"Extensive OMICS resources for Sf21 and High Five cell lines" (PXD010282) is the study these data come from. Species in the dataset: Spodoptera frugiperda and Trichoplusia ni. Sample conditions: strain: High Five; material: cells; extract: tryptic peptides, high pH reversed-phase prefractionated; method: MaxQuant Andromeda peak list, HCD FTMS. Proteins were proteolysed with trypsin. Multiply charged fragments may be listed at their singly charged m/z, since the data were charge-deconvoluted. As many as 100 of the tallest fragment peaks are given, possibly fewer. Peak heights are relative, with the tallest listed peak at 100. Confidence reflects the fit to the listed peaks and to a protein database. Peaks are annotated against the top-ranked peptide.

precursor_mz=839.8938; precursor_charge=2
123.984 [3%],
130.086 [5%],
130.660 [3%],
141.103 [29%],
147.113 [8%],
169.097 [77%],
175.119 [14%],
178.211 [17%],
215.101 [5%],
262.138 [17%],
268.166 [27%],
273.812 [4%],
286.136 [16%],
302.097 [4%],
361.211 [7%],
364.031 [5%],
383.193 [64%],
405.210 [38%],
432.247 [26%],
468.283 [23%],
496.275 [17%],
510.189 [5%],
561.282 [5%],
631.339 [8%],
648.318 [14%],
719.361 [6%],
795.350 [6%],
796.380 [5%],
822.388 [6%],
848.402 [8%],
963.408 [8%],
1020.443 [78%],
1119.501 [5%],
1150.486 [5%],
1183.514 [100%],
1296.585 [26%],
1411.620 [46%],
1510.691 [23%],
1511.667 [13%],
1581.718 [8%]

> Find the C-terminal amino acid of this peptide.
Lysine (K)

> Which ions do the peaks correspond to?
147.113: y1 +K
262.138: y2 +D
361.211: y3 +V
432.247: y4 +A
561.282: y5 +E
648.318: y6 +S
719.361: y7 +A
848.402: y8 +E
963.408: y9 +D
1020.443: y10 +G
1183.514: y11 +Y
1296.585: y12 +L
1411.620: y13 +D
1510.691: y14 +V
1581.718: y15 +A
169.097: b2 +PA
268.166: b3 +V
383.193: b4 +D
496.275: b5 +L
130.086: y1-NH3
141.103: a2
468.283: a5
215.101: int(VD)
302.097: int(GDE)

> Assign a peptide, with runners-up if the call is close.
PAVDLYGDEASEAVDK 99%

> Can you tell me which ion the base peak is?
The signal at m/z 1183.514 is annotated y11: the last 11 residues (YGDEASEAVDK), charge 1+.

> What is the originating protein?
E3 ubiquitin-protein ligase RBBP6 isoform X1 (LOC113491973, A0A7E5V9P8, Trichoplusia ni), residues 1267 to 1282.

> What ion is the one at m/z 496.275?
The ion b5 gives the peak at m/z 496.275; it corresponds to the first 5 residues (PAVDL), charge 1+.

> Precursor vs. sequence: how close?
The error is -0.2 ppm relative to the theoretical m/z of 839.8940.